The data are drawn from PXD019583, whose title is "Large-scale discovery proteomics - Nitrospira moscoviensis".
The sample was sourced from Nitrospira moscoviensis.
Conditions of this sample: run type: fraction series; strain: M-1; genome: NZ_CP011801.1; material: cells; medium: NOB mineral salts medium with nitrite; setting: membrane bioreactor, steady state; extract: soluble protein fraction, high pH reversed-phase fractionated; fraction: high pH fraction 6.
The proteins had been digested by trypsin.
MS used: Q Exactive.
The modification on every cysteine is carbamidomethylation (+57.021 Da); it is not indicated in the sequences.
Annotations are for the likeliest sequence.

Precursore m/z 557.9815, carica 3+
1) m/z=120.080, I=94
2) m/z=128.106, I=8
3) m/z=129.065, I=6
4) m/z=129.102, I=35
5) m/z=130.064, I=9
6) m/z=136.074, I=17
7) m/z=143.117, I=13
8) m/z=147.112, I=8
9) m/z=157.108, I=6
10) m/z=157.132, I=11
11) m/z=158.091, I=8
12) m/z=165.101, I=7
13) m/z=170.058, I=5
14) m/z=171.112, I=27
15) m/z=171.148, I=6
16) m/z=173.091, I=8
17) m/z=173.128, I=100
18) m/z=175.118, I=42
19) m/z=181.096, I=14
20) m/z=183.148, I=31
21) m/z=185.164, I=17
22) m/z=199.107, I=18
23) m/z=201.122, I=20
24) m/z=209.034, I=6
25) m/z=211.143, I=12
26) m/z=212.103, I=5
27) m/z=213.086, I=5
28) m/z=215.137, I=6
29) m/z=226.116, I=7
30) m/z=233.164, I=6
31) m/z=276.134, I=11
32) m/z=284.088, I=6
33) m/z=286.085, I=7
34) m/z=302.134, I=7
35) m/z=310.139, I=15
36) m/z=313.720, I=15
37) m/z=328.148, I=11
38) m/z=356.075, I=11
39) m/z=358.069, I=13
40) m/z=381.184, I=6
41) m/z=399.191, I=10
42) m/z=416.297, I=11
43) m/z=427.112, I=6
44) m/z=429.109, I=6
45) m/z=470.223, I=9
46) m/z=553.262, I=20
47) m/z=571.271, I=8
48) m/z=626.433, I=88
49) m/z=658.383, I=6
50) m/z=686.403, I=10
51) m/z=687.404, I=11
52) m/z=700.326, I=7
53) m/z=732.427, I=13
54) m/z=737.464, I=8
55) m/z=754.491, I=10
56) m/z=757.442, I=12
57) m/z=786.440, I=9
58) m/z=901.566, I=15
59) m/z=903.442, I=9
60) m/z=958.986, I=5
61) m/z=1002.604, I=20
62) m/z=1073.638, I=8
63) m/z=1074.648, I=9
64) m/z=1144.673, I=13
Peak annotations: 120.080 [imm. F], 157.108 [y1-H2O], 158.091 [y1-NH3], 171.112 [int PT-CO], 173.091 [int AT], 173.128 [a2], 175.118 [y1], 181.096 [int PT-H2O], 183.148 [int LP-CO], 199.107 [int PT], 201.122 [b2], 211.143 [int LP], 226.116 [int QP], 276.134 [int FQ], 302.134 [int TEA], 310.139 [int PTE-H2O], 313.720 [y5++], 328.148 [int PTE], 416.297 [y3], 470.223 [int PTEAA], 571.271 [int PTEAAT], 626.433 [y5], 737.464 [y6-NH3], 754.491 [y6], 901.566 [y7], 1002.604 [y8], 1073.638 [y9], 1074.648 [y9 13C], 1144.673 [y10]
Likeliest peptide: SLPTEAATFQPILKR (99%)
Elemental formula: C76H126N20O22 | Calculated mass: 1670.9356 Da | Share of listed intensity explained: 66% | Bond coverage: 9 of 14 | Taxon: Nitrospira moscoviensis | Measured neutral mass: 1670.923 Da | Stretches of unproven order: S1-L2, P3-E5, P11-I12, L13-K14